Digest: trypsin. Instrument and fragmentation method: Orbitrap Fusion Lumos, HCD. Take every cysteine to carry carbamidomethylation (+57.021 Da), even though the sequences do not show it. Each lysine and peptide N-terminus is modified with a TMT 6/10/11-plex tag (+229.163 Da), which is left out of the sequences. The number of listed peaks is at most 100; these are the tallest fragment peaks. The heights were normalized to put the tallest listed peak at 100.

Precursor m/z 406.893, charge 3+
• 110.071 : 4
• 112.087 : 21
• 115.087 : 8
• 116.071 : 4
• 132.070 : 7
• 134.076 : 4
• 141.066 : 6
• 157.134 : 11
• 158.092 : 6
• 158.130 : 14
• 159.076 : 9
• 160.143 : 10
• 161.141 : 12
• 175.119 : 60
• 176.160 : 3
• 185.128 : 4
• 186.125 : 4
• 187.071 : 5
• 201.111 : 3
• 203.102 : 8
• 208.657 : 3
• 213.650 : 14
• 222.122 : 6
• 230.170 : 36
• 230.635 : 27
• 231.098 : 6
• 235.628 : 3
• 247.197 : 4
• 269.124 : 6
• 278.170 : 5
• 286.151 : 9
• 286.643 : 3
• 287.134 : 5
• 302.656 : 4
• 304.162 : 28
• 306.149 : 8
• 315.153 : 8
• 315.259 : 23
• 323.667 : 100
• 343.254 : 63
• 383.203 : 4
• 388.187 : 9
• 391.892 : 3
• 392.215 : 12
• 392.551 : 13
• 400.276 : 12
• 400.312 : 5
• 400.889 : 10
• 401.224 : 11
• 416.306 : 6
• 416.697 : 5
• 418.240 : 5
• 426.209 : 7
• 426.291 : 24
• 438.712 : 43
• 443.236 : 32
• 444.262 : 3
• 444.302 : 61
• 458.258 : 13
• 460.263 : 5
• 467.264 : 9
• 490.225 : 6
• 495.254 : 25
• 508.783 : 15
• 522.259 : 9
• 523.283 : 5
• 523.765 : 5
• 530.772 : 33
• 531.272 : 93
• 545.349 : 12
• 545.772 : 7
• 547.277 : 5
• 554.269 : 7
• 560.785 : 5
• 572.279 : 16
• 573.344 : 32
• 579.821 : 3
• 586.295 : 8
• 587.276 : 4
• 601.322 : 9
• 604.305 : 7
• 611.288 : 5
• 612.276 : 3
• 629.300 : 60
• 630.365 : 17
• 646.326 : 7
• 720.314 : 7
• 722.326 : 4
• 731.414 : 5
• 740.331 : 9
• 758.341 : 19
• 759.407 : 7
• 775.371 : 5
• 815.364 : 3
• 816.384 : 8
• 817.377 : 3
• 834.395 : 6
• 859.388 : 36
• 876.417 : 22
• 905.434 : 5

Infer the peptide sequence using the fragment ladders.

For precursor m/z 406.893 and charge 3+: neutral mass 1217.657 Da.

y-ion series, C-terminus onward, starting at 19.018 (water plus a proton):
y1 175.119: +156.101 = R
y2 304.162: +129.043 = E
y3 460.263: +156.101 = R
y ion 646.326: +186.063 = possibly W, or A + D, or E + G (order not shown)
y ion 775.371: +129.045 = E
y ion 876.417: +101.046 = T
MH+ - last y ion: 342.25 = L/I with the terminal +229.16

b series | from N-terminus | start H+ (1.007):
b1 343.254: +342.247 = L/I with the terminal +229.16
b2 444.302: +101.048 = T
b3 573.344: +129.042 = E
b4 630.365: +57.021 = G
b5 759.407: +129.042 = E
Taking water and the last b ion from MH+ leaves 441.25 = a gap of unknown composition

Peptide: ITEGERER | calculated mass: 1217.657 Da. The steps do not tell L from I, so the letters chosen there are not shown by the ladders.

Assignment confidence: near certain, 99%
Peak annotations: {"175.119": "y1", "304.162": "y2", "460.263": "y3", "230.635": "y3++", "646.326": "y5", "323.667": "y5++", "775.371": "y6", "388.187": "y6++", "876.417": "y7", "438.712": "y7++", "343.254": "b1", "444.302": "b2", "573.344": "b3", "630.365": "b4", "759.407": "b5", "458.258": "b6++", "158.092": "y1-NH3", "286.151": "y2-H2O", "287.134": "y2-NH3", "443.236": "y3-NH3", "222.122": "y3-NH3++", "572.279": "y4-NH3", "286.643": "y4-NH3++", "629.300": "y5-NH3", "315.153": "y5-NH3++", "758.341": "y6-NH3", "859.388": "y7-NH3", "426.291": "b2-H2O", "315.259": "a1", "416.306": "a2", "545.349": "a3", "731.414": "a5", "400.889": "prec-H2O+++", "159.076": "internal EG-CO", "187.071": "internal EG", "203.102": "internal TE-CO", "231.098": "internal TE", "112.087": "imm R-NH3", "230.170": "tag ion", "401.224": "prec-H2O+++ isotope"}